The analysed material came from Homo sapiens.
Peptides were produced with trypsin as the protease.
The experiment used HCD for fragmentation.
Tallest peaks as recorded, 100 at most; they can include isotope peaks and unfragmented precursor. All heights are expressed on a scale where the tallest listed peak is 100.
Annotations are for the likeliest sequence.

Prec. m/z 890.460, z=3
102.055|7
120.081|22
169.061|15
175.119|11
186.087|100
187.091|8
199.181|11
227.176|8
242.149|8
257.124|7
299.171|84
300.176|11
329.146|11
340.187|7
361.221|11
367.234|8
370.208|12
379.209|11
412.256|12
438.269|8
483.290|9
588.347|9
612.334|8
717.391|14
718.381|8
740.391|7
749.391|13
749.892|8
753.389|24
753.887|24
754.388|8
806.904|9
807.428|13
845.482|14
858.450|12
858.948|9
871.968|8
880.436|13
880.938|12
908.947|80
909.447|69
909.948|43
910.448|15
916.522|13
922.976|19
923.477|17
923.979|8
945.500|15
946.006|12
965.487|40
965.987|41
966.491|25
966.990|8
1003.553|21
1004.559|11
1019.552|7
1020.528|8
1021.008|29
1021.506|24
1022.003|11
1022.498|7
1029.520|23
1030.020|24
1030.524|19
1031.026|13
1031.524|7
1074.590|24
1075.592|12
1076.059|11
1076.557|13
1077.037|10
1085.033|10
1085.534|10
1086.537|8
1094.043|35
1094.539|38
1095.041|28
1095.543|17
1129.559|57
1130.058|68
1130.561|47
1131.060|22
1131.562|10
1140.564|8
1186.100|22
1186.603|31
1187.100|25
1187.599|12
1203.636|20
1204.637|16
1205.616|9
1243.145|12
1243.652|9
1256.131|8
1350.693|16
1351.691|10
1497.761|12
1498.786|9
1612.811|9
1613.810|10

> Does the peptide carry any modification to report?
Modifications to report: none.

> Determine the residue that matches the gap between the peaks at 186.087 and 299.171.
The residue mass of leucine or isoleucine (L/I) is 113.084, which matches the gap of 113.084.

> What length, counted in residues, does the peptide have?
It contains 24 residues.

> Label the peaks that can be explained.
y1 +R: 175.119
y3 +SV: 361.221
y5 +NI: 588.347
y6 +E: 717.391
y7 +K: 845.482
y8 +A: 916.522
y9 +S: 1003.553
y10 +A: 1074.590
y11 +E: 1203.636
y12 +F: 1350.693
y13 +F: 1497.761
y13^2: 749.391
y14 +D: 1612.811
y14^2: 806.904
y15^2 +F: 880.436
y16^2 +G: 908.947
y17^2 +L: 965.487
y18^2 +Q: 1029.520
y19^2 +E: 1094.043
y20^2 +A: 1129.559
y21^2 +L: 1186.100
b2 +GQ: 186.087
b3 +L: 299.171
b4 +L: 412.256
b5 +A: 483.290
b6 +E: 612.334
b7 +Q: 740.391
y18-NH3^2: 1021.008
y19-H2O^2: 1085.033
b2-NH3: 169.061
int. LL-CO: 199.181
int. LL: 227.176
int. QL: 242.149
int. AEQ: 329.146
immonium E: 102.055
immonium F: 120.081
b2 isotope: 187.091
b3 isotope: 300.176
y13^2 isotope: 749.892
y15^2 isotope: 880.938
y16^2 isotope: 909.447
y16^2 2nd isotope: 909.948
y16^2 3rd isotope: 910.448
y17^2 isotope: 965.987
y17^2 2nd isotope: 966.491
y17^2 3rd isotope: 966.990
y9 isotope: 1004.559
y18-NH3^2 isotope: 1021.506
y18-NH3^2 2nd isotope: 1022.003
y18-NH3^2 3rd isotope: 1022.498
y18^2 isotope: 1030.020
y18^2 2nd isotope: 1030.524
y18^2 3rd isotope: 1031.026
y10 isotope: 1075.592
y19-H2O^2 isotope: 1085.534
y19^2 isotope: 1094.539
y19^2 2nd isotope: 1095.041
y19^2 3rd isotope: 1095.543
y20^2 isotope: 1130.058
y20^2 2nd isotope: 1130.561
y20^2 3rd isotope: 1131.060
y21^2 isotope: 1186.603
y21^2 2nd isotope: 1187.100
y21^2 3rd isotope: 1187.599
y11 isotope: 1204.637
y12 isotope: 1351.691
y14 isotope: 1613.810

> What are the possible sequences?
GQLLAEQLGFDFFEASAKENISVR (confidence 99%)